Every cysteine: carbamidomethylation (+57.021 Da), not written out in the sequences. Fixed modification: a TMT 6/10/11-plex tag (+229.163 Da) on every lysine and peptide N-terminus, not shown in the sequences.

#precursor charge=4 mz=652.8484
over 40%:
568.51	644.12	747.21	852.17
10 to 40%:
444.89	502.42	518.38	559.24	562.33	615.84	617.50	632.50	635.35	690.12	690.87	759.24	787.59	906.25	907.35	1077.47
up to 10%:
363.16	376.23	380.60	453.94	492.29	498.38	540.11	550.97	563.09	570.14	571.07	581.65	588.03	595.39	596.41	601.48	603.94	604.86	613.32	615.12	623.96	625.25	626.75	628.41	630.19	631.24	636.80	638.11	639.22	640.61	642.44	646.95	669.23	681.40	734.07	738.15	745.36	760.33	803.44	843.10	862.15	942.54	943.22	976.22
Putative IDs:
  LGTEEFPLIDQTFYPN[+0.9840]HK (confidence 0.95)
Mods: deamidation on N16 | Chemical formula: C116[13C]8H184N24[15N]2O35 | Mass error: +0.7 ppm | Intensity explained: 55% | Backbone bonds with an ion: 9 of 17 | Source protein: Synapsin-1 (Syn1, O88935) | Protein positions: 239-256 | Protein's organism: Mus musculus | Order taken from the database: L1-E5, D10-T12, Y14-P15, N16-H17
Peak identities: 568.51 (y12^3), 852.17 (y12^2), 747.21 (y10^2), 617.50 (y13^3), 906.25 (b6), 759.24 (b5), 444.89 (y5^2), 502.42 (b7^2), 518.38 (y6^2), 787.59 (b12^2), 907.35 (b6+i), 615.84 (b9^2), 760.33 (b5+i), 803.44 (y11^2), 453.94 (b6^2), 376.23 (y1), 628.41 (y3)

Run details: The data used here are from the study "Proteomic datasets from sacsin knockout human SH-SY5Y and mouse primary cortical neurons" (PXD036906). The sample comes from Mus musculus. Digested with trypsin. Which fragmentation method? CID. Expect fragment mass errors of up to 0.5 m/z.